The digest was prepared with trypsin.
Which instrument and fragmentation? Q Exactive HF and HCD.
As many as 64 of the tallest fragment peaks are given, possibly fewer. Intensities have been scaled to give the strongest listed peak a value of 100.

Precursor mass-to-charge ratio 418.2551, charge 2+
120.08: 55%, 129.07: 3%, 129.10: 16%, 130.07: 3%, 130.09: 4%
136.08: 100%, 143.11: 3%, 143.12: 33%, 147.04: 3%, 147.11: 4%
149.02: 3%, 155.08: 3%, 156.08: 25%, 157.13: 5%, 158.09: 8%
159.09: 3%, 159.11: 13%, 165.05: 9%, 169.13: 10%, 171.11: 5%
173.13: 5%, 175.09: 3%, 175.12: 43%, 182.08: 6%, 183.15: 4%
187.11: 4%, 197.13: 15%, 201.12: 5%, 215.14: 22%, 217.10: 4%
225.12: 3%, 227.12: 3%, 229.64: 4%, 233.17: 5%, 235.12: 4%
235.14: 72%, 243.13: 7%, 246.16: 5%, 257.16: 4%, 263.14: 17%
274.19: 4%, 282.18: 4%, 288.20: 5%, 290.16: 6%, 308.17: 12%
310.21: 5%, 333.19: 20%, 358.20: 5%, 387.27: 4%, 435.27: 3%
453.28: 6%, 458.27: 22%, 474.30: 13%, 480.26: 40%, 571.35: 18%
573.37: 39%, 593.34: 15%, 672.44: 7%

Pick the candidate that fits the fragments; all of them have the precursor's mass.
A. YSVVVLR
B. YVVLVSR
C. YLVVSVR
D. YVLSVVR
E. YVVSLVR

YVVSLVR, choice E. Totals of matched b and y ions: 4 for A, 5 for B, 3 for C, 5 for D and 7 for E.

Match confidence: 99%
What each peak is:
136.08 → imm. Y
158.09 → y1-NH3
159.11 → int VS-CO
173.13 → int SL-CO
175.12 → y1
187.11 → int VS
201.12 → int SL
235.14 → a2
257.16 → y2-NH3
263.14 → b2
274.19 → y2
387.27 → y3
474.30 → y4
573.37 → y5
672.44 → y6